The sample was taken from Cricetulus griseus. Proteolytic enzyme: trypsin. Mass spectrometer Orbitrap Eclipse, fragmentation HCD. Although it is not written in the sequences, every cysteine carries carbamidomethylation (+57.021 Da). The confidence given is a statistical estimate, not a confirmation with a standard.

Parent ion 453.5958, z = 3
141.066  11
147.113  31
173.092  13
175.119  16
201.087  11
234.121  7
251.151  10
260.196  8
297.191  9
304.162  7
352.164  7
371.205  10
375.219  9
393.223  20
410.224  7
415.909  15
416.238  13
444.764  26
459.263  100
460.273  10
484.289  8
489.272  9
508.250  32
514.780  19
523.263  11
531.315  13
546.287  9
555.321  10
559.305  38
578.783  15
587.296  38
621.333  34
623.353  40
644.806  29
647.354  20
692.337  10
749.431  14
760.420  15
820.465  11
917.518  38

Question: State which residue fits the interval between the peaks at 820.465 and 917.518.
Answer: The spacing of 97.053 matches proline (P), whose residue mass is 97.053.

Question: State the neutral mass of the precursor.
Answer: First m/z − 1.00728, then × 3: 1357.766 Da.

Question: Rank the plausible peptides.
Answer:
- IKAEPAKIDAFR (near certain)

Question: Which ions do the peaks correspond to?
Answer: AE-CO internal = 173.092, y1 = 175.119, AE internal = 201.087, PAK internal = 297.191, y6^2 = 375.219, y3 = 393.223, y8^2 = 459.263, y4 = 508.250, y9-H2O^2 = 514.780, y10^2 = 559.305, y5 = 621.333, y11^2 = 623.353, y6 = 749.431, y7 = 820.465, y8 = 917.518

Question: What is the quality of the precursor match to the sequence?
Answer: The m/z should be 453.5979 in theory, so the error is -4.6 ppm.

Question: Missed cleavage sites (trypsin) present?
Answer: 2, located after K2 and K7.